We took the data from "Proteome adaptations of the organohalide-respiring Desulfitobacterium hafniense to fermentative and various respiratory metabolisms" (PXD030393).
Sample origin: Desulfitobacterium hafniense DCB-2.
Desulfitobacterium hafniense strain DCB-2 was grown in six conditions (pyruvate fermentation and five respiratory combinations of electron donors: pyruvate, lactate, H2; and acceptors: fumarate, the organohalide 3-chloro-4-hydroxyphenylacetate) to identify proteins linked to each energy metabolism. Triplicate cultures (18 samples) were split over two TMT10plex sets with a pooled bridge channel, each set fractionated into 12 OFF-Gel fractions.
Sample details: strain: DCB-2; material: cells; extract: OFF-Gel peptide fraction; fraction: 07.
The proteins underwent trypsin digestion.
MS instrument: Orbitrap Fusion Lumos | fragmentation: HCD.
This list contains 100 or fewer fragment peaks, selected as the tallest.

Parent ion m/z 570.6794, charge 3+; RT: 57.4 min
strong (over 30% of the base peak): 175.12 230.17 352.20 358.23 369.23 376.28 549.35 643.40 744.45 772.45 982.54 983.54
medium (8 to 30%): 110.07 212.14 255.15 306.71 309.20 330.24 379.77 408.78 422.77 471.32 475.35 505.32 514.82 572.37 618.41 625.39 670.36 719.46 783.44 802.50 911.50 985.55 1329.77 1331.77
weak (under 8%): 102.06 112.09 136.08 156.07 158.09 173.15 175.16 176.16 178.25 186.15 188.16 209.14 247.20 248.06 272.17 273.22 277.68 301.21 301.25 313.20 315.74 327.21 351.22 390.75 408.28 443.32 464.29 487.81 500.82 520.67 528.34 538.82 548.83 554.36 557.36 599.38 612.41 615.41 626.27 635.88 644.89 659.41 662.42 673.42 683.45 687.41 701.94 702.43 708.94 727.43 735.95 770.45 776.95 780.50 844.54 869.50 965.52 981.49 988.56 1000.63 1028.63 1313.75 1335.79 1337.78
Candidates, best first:
1. [+229.1629]-AK[+229.1629]GEM[+15.9949]TIEK[+229.1629] (90%)
PTMs: a TMT 6/10/11-plex tag on the N-terminus, a TMT 6/10/11-plex tag on K2, oxidation on M5 and a TMT 6/10/11-plex tag on K9
Molecular formula: C66[13C]12H135N14[15N]3O22S
Mass error: +9.4 ppm
Explained intensity: 20%
Cleavages seen: 6 of 8
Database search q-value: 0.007
Taxon: Desulfitobacterium hafniense
Order not shown by the fragments: K2-E4
Annotation:
230.17 → cleaved tag
549.35 → precursor-CH4SO³⁺
376.28 → y1
618.41 → y3
505.32 → y2
422.77 → b4²⁺
719.46 → y4
802.50 → y5-CH4SO
273.22 → a1
988.56 → y7-CH4SO
301.21 → b1
1028.63 → b6-CH4SO
702.43 → y4-NH3
844.54 → b4
102.06 → imm E